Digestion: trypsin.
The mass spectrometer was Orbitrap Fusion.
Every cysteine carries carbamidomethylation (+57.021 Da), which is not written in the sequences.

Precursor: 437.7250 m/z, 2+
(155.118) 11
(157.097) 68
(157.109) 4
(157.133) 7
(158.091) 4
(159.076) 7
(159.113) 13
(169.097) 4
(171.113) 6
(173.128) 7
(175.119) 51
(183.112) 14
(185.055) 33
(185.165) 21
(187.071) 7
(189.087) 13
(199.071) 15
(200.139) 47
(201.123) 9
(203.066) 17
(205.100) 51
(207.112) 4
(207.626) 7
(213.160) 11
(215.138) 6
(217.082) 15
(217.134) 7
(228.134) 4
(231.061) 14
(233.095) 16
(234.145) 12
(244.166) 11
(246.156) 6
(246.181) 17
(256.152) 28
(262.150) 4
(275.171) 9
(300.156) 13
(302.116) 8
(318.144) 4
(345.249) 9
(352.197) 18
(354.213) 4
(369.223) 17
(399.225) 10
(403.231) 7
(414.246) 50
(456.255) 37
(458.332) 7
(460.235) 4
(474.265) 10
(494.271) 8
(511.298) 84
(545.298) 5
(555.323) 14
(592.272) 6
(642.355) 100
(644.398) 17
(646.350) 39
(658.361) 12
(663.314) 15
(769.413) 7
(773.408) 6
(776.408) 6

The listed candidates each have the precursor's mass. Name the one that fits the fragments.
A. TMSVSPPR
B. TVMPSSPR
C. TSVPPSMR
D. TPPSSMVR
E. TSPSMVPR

Which one? A, TMSVSPPR. b and y ion matches: 6 for A, 3 for B, 3 for C, 2 for D and 3 for E.

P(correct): 0.98
What each peak is:
175.119: y1
369.223: y3
456.255: y4
555.323: y5
642.355: y6
233.095: b2
157.109: y1-H2O
158.091: y1-NH3
352.197: y3-NH3
302.116: b3-H2O
205.100: a2
318.144: internal-MSV